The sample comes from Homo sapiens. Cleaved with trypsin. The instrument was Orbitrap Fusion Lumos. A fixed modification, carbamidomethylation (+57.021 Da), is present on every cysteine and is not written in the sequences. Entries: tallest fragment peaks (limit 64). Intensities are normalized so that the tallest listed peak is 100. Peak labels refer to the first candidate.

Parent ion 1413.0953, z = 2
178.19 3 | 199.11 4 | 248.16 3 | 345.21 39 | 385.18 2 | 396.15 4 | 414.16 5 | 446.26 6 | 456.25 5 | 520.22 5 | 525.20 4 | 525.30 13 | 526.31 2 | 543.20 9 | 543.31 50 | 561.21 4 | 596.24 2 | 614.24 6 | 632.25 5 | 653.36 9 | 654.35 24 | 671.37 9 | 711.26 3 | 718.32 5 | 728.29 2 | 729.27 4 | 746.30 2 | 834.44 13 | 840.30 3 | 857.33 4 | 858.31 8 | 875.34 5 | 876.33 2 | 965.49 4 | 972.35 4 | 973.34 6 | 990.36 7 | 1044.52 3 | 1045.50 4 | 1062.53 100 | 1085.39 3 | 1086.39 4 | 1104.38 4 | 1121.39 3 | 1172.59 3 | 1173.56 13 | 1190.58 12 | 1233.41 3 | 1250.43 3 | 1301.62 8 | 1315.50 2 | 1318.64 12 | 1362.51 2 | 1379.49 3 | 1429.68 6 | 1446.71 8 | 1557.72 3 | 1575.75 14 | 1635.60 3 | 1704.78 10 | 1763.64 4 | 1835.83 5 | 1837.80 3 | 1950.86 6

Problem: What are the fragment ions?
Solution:
1062.53,y9
543.31,y5
345.21,y3
654.35,y6-NH3
1575.75,y13
834.44,y7
525.30,y5-H2O
1173.56,y10-NH3
1318.64,y11
1190.58,y10
1704.78,y14
653.36,y6-H2O
543.20,b6-H2O
671.37,y6
1301.62,y11-NH3
858.31,b9-NH3
1446.71,y12
990.36,b10
1950.86,y16
446.26,y4
614.24,b7-H2O
973.34,b10-NH3
1429.68,y12-NH3
1835.83,y15
520.22,int QPMY
632.25,b7
718.32,int PMYQPT
875.34,b9
414.16,b5-H2O
729.27,b8-NH3
972.35,b10-H2O
199.11,int PT
1763.64,b16
1045.50,y9-NH3
965.49,y8
561.21,b6
1104.38,b11-NH3
857.33,b9-H2O
1121.39,b11
248.16,y2
1172.59,y10-H2O
1250.43,b12
1635.60,b15
1233.41,b12-NH3
1044.52,y9-H2O
1379.49,b13
1557.72,y13-H2O
728.29,b8-H2O
746.30,b8
385.18,int QQQ

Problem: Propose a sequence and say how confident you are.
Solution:
* GSGTEEANEDMEEQQQPMYQPTPTK (secure)

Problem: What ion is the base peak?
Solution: The peak at m/z 1062.53 is the ion y9, which here means the last 9 residues (PMYQPTPTK), charge 1+.

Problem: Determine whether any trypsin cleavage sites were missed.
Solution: No site was missed.

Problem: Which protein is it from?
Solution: Large neutral amino acids transporter small subunit 2 (SLC7A8, Q9UHI5), residues 501 to 525.